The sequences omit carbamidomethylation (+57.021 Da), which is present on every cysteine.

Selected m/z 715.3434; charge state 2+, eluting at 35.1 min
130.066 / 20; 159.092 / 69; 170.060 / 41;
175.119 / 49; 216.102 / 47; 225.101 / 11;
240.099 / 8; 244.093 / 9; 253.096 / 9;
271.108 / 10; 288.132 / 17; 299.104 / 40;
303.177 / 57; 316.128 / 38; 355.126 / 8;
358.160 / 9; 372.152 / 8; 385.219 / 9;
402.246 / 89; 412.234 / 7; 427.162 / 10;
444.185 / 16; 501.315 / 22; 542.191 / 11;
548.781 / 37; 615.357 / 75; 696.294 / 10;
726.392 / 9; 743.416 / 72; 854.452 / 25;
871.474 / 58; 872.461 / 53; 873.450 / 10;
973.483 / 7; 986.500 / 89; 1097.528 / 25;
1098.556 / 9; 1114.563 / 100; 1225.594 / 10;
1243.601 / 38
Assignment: WEQDQQNVVQR (prob. 99%)
Modified residues: none | Chemical formula: C60H92N20O21 | Precursor mass error: -1.6 ppm | Intensity explained: 76% | Cleavages seen: 10 of 10 | Protein's organism: Homo sapiens | Observed mass: 1428.672 Da
Labelled peaks: 1114.563 is y9, 402.246 is y3, 986.500 is y8, 615.357 is y5, 743.416 is y6, 159.092 is imm. W, 871.474 is y7, 303.177 is y2, 175.119 is y1, 316.128 is b2, 1243.601 is y10, 548.781 is y9-H2O++, 854.452 is y7-NH3, 1097.528 is y9-NH3, 501.315 is y4, 288.132 is a2, 444.185 is b3, 542.191 is b4-NH3, 427.162 is b3-NH3, 1225.594 is y10-H2O, 726.392 is y6-NH3, 385.219 is y3-NH3, 244.093 is internal QD, 372.152 is internal QDQ

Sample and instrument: The sample was taken from Homo sapiens. The technique used to fragment the peptides was HCD.